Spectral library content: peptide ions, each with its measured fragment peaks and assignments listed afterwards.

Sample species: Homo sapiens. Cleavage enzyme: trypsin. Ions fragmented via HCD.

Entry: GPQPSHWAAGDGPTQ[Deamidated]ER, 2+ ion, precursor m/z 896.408
688.33 100 = y6
755.34 78 = y14^2
1002.46 48 = y10
1509.68 41 = y14
1188.54 39 = y11
1104.49 37 = b11
887.40 28 = parent-18^2
810.86 24 = y15-17^2
931.42 24 = y9
604.29 21 = b6
860.38 21 = y8
790.36 18 = b7
861.40 18 = b8
304.16 16 = y2
1325.59 12 = y12
687.34 12
810.37 11 = y15-18^2
294.95 10
283.14 10 = b3
663.30 9 = y12^2
175.12 9 = y1
265.13 8 = b3-18
1412.63 7 = y13
822.35 7
576.29 7 = a6
762.37 6 = a7
322.15 6 = PSH internal
508.23 6 = PSHW internal
586.27 6 = b6-18
155.08 6 = b2
127.09 6 = a2
1488.67 6 = b15
226.12 5 = PQ internal
110.07 3 = H immonium
1413.62 3
754.85 3
746.34 3 = y14-18^2
631.31 3 = y5
1508.70 3
579.27 3 = PSHWA internal
878.40 3
650.31 3 = PSHWAA internal
1161.50 2 = b12
772.36 2 = b7-18
467.23 2 = b5
803.36 2 = y7
833.40 2
867.88 2
773.35 2 = b7-17
1001.47 2
368.02 2
706.82 2 = y13^2
737.33 2
671.30 2 = y6-17
670.33 2 = y6-18
619.27 2
248.10 2
843.39 2 = b8-18
480.24 2
324.15 2 = HW internal
225.10 1 = SH internal
296.15 1 = HW-28 internal
250.99 1
433.19 1
Assignment confidence: high